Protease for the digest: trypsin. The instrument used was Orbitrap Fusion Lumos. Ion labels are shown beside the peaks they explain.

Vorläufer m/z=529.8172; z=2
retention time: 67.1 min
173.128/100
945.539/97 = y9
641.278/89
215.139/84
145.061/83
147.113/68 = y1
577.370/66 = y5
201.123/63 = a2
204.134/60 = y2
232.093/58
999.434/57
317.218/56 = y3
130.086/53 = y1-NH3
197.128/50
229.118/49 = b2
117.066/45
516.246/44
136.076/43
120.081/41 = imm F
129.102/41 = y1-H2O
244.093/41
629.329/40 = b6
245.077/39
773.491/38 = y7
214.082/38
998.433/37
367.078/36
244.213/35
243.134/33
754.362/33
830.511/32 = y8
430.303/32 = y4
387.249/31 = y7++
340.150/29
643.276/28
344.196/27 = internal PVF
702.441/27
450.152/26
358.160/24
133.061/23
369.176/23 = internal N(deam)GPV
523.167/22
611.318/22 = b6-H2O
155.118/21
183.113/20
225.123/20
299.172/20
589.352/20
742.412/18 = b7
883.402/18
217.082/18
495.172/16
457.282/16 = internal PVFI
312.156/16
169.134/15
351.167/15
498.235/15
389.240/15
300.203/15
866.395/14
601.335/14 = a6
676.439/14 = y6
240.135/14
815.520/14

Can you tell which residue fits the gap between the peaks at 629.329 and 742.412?
The peaks are 113.083 apart, matching leucine or isoleucine (L/I) with residue mass 113.084.

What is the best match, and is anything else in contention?
LN(deam)GPVFIIGK, probability 99%

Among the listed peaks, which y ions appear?
y1, y2, y3, y4, y5, y6, y7, y8 and y9.

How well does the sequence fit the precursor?
From the calculated m/z, 529.8159, an error of +2.5 ppm follows.